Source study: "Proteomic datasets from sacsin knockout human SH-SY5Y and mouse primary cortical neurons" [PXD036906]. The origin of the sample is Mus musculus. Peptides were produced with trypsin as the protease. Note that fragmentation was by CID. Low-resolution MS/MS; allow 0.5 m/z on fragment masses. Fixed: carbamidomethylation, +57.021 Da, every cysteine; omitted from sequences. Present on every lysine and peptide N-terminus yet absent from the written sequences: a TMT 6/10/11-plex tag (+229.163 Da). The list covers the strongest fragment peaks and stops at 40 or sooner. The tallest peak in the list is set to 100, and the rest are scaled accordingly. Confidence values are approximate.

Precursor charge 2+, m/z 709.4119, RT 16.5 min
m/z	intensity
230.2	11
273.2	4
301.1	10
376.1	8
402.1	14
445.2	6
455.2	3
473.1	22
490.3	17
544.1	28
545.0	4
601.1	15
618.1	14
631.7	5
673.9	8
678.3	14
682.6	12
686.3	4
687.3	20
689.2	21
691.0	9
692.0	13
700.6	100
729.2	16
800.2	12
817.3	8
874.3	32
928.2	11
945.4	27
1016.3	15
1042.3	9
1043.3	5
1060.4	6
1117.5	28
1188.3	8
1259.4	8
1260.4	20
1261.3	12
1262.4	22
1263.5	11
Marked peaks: 376.1: y1, 490.3: y2, 618.1: y3, 689.2: y4, 817.3: y5, 874.3: y6, 945.4: y7, 1016.3: y8, 1117.5: y9, 301.1: b1, 402.1: b2, 473.1: b3, 544.1: b4, 601.1: b5, 729.2: b6, 800.2: b7, 928.2: b8, 1042.3: b9, 455.2: b3-H2O, 273.2: a1, 445.2: a3, 700.6: precursor-H2O²⁺, 545.0: b4 iso1, 1043.3: b9 iso1
Leading candidate: ATAAGQAQNK
Reliability: near certain, 99%
Theoretical neutral mass: 1416.8091 Da; Matched intensity: 70%; Taxon: Mus musculus